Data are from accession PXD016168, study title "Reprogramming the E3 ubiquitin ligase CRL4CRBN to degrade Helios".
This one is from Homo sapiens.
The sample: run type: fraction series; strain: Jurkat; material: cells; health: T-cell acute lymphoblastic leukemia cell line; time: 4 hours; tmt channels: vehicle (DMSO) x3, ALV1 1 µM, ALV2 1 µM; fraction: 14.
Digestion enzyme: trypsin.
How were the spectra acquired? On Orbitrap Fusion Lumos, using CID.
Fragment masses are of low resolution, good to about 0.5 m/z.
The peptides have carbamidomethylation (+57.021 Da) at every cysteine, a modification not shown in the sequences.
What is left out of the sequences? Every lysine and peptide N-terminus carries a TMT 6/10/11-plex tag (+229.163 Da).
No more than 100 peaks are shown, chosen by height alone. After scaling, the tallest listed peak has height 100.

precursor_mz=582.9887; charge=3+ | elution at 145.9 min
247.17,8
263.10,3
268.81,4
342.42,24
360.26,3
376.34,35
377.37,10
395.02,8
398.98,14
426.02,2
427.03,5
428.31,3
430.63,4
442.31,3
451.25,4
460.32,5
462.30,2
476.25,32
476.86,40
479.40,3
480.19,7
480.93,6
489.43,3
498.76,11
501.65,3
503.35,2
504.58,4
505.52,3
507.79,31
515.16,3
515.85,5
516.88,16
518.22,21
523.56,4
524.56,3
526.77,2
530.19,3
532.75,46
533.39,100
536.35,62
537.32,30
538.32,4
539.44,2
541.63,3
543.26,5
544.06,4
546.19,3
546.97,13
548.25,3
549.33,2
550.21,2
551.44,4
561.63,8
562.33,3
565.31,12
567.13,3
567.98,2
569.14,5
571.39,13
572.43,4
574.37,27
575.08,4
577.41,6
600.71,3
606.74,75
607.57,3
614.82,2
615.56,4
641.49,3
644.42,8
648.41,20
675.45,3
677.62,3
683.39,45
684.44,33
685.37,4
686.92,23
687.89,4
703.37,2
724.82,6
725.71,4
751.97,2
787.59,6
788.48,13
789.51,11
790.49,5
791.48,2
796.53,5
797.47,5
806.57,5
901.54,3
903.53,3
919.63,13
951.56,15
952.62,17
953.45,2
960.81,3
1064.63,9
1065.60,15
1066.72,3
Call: SATGEIYLFCK
Estimated confidence: very strong
Modifications: only the fixed ones
Elemental formula: C74[13C]8H129N15[15N]2O22S
Backbone bonds with an ion: 7 of 10
Source protein: Phospholipid-transporting ATPase IH (ATP11A, P98196)
Residues: 566-576
Order taken from the database: S1-T3, G4-E5
Fragment matches: y1 at 376.34, y2 at 536.35, y3 at 683.39, y3^2+ at 342.42, y4 at 796.53, y4^2+ at 398.98, b3 at 489.43, b5 at 675.45, b6 at 788.48, b7 at 951.56, b7^2+ at 476.25, b8 at 1064.63, b8^2+ at 532.75, b9^2+ at 606.74, a2 at 360.26, y1 M+1 at 377.37